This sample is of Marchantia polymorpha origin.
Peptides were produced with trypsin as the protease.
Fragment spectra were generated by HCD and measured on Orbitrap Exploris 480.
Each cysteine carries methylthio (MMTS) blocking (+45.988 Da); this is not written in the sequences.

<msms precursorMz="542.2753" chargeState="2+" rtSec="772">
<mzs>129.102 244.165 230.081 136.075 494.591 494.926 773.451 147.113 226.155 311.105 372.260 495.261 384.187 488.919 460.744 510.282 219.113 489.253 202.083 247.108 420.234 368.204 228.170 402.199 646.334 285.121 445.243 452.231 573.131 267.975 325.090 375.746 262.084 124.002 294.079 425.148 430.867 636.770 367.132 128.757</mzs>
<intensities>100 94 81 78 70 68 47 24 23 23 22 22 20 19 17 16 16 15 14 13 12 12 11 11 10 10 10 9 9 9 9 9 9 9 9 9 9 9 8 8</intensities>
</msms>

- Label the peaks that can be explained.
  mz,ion
129.10,y1-H2O+
136.08,immonium Y
147.11,y1+
226.16,y2-H2O+
244.17,y2+
247.11,b2-CH4SO+
311.11,b2+
372.26,y3+
402.20,internal NSTV
425.15,b3+
452.23,y8-NH3++
460.74,y8++
510.28,p-CH4SO++
773.45,y7+

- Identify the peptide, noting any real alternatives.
  YM(ox)NSTVKPK, probability 99%

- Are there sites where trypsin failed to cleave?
  No.